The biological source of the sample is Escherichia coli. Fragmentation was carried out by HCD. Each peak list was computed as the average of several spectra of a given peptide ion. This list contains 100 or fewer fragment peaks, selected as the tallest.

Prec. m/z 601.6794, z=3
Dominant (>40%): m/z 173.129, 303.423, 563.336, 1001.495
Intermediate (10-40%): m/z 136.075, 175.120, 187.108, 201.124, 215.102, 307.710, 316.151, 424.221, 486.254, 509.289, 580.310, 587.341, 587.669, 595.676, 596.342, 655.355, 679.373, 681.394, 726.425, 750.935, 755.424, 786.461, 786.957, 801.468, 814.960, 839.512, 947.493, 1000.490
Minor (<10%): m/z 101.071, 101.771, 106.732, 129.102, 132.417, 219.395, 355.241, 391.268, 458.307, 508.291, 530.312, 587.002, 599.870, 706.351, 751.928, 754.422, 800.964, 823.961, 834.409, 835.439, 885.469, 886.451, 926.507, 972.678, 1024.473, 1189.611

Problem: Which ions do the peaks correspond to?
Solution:
175.120	y(1)
458.307	y(4)
307.710	y(5)++
599.870	y(10)++
681.394	y(11)++
530.312	y(13)+++
563.336	y(14)+++
215.102	b(2)
706.351	b(6)
834.409	b(7)
947.493	b(8)
1189.611	b(10)
814.960	b(14)++
726.425	y(6)-NH3
839.512	y(7)-NH3
750.935	y(12)-NH3++
786.461	y(13)-NH3++
424.221	b(4)-H2O
187.108	a(2)
595.676	prec-H2O+++
101.071	imm(Q)
136.075	imm(Y)
786.957	y(13)-NH3++ 13C

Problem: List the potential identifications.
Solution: DVARYTQLIERLGLR
Estimated probability: 99%
Not ruled out: nothing close